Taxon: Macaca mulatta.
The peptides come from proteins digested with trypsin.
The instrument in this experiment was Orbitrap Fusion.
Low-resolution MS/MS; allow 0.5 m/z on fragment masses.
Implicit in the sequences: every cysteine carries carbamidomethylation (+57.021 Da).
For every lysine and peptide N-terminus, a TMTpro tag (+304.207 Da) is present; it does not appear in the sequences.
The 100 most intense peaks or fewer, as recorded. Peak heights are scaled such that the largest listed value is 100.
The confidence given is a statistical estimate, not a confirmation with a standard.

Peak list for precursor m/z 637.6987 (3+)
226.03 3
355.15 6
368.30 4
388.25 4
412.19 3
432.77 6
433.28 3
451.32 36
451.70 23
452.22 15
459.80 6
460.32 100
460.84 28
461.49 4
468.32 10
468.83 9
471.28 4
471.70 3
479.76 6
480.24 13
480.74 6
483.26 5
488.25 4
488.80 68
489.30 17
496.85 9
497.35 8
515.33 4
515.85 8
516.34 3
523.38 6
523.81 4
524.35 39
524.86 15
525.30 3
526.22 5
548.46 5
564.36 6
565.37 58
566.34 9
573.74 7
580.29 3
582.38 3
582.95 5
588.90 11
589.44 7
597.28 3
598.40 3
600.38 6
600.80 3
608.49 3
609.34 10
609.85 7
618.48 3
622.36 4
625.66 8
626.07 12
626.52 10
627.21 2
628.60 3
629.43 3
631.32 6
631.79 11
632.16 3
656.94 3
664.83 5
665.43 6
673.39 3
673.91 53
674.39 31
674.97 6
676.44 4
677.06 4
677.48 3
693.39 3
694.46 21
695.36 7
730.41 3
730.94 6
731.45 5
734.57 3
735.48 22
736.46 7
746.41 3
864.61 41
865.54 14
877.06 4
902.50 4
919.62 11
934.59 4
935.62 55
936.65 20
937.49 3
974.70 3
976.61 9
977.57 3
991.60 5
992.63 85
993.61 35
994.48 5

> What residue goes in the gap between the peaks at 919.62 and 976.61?
The gap amounts to 56.99; the matching residue is glycine (G) at residue mass 57.02.

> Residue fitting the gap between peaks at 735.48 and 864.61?
The residue matching the gap of 129.13 is glutamate (E), residue mass 129.04.

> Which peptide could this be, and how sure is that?
AFLVEAGPQENK, probability 0.99

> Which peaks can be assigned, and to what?
y5++: 460.32
b7: 992.63
y6++: 488.80
y2: 565.37
b6: 935.62
b10++: 673.91
b5: 864.61
y7++: 524.35
y1: 451.32
b7 iso1: 993.61
b4: 735.48
y3: 694.46
b6 iso1: 936.65
b5 iso1: 865.54
y8++: 588.90
p-H2O+++: 631.79
y5: 919.62
b6++: 468.32
b9++: 609.34
b7++: 496.85
y2 iso1: 566.34
y6: 976.61
b4 iso1: 736.46
y3 iso1: 695.36
b2: 523.38
y3-H2O: 676.44
y6 iso1: 977.57
a3: 608.49
b3-H2O: 618.48

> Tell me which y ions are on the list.
y1, y2, y3, y5, y6, y7 and y8.

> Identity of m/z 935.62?
That peak, m/z 935.62, is b6: the first 6 residues (AFLVEA), charge 1+.